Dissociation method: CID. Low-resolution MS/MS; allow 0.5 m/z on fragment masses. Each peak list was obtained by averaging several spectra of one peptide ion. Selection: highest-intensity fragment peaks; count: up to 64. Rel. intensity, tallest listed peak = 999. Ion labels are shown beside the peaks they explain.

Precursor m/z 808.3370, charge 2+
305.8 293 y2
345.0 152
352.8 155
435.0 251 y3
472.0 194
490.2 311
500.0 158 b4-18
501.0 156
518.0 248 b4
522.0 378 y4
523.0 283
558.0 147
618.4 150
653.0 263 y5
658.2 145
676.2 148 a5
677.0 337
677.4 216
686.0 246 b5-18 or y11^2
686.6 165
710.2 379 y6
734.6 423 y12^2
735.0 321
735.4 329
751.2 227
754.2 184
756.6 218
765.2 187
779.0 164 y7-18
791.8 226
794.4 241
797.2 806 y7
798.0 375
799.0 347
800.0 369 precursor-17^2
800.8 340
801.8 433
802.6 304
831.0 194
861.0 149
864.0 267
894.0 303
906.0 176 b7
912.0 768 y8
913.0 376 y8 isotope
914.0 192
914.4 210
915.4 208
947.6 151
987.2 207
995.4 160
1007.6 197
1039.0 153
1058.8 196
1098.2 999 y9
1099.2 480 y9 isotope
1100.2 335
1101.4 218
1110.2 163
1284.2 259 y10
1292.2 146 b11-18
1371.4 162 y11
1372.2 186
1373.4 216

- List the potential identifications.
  {"FPSWWDSGMSEMR": 0.99}

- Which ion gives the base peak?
  The m/z 1098.2 peak is y9, meaning the last 9 residues (WDSGMSEMR), charge 1+.

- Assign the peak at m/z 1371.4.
  m/z 1371.4: y11, the last 11 residues (SWWDSGMSEMR), charge 1+.

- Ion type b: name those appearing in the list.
  b4 and b7.

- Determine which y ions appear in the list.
  y2, y3, y4, y5, y6, y7, y8, y9, y10, y11 and y12.